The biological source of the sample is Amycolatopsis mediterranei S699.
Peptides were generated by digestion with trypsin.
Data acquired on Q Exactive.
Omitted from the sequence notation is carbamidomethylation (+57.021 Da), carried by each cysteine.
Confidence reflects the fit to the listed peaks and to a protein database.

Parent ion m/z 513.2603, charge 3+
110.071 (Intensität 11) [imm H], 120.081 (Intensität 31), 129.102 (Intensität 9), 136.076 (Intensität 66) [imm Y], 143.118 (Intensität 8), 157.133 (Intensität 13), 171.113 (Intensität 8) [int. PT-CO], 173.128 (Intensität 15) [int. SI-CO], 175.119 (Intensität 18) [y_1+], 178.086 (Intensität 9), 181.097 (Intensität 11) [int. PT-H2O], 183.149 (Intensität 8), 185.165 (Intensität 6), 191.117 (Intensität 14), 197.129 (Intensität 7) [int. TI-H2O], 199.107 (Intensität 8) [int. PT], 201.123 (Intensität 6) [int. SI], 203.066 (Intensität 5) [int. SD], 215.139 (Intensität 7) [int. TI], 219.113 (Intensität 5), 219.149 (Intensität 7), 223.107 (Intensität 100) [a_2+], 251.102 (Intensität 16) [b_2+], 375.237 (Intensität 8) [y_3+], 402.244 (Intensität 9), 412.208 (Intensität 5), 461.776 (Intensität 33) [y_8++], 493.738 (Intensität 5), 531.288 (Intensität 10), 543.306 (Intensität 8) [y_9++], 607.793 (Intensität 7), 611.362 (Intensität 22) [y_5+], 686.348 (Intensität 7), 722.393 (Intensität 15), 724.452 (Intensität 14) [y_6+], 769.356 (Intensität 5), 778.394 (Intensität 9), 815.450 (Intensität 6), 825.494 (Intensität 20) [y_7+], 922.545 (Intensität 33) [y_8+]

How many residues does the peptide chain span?
Number of residues: 13.

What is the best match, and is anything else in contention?
SYSDYPTIVHSIR (very high)

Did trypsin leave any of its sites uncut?
No site was missed.